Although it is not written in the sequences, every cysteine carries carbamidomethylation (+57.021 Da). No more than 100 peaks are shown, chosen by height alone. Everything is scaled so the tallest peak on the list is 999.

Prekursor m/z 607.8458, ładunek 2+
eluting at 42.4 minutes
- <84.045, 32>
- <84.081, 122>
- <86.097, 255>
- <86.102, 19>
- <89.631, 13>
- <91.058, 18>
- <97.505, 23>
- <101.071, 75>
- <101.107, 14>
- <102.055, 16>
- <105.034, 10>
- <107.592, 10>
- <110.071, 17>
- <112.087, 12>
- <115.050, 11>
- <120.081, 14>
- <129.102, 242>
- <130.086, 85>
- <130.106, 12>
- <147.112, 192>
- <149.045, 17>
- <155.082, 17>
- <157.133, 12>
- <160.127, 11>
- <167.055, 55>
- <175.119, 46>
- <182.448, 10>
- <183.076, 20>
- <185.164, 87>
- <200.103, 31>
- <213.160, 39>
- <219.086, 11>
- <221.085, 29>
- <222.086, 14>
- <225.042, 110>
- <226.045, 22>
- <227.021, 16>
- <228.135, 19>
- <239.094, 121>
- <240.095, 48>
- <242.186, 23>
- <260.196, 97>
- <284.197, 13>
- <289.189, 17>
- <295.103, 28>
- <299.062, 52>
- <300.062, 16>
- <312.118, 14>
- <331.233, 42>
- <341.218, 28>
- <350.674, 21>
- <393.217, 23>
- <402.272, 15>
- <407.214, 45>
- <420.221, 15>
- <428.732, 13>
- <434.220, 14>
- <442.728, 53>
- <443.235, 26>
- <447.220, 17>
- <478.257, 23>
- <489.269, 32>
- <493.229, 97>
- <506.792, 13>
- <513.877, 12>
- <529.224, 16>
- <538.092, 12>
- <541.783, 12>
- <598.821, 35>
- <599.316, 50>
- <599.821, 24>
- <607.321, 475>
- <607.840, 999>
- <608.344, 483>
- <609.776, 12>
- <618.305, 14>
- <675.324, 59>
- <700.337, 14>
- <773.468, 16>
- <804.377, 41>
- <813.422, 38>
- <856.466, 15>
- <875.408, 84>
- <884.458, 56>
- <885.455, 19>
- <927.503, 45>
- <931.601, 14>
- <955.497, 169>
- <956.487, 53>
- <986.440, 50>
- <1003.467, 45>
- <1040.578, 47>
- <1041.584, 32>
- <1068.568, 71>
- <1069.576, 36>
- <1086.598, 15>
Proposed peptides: {"AQSREQLAALK": "99%"}
Modified residues: none
Elemental formula: C51H91N17O17
Share of listed intensity explained: 35%
Bonds covered: 7 of 10
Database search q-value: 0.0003
Organism: Homo sapiens
Measured neutral mass: 1213.677 Da
Annotated peaks: L/I immonium (86.097) | y1-H2O (129.102) | y1 (147.112) | b9 (955.497) | K-NH3 immonium (84.081) | y2 (260.196) | y1-NH3 (130.086) | Q immonium (101.071) | b10 (1068.568) | b8 (884.458) | b8++ (442.728) | a10 (1040.578) | a9 (927.503) | b7++ (407.214) | y3 (331.233) | b7 (813.422) | b10 isotope (1069.576) | a10 isotope (1041.584) | E-H2O immonium (84.045) | b2 (200.103) | b4 (443.235) | y2-H2O (242.186) | b9++ (478.257) | b6++ (350.674) | b2-NH3 (183.076) | b8 isotope (885.455) | E immonium (102.055) | y4 (402.272) | a8 (856.466) | b6 (700.337) | K immonium (101.107) | b8-NH3++ (434.220) | R-NH3 immonium (112.087) | y1-H2O isotope (130.106)
Likely co-fragmented peptide: IVQAEGEAEAAK, 2+, precursor 608.32. Ions: b2 (213.160) | b3 (341.218) | y5 (489.269) | y6 (618.305) | y8 (804.377) | y9 (875.408) | y10 (1003.467)

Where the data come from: Organisms in this study: Homo sapiens and Mus musculus. Peptides were produced with trypsin as the protease. Source instrument: Q Exactive.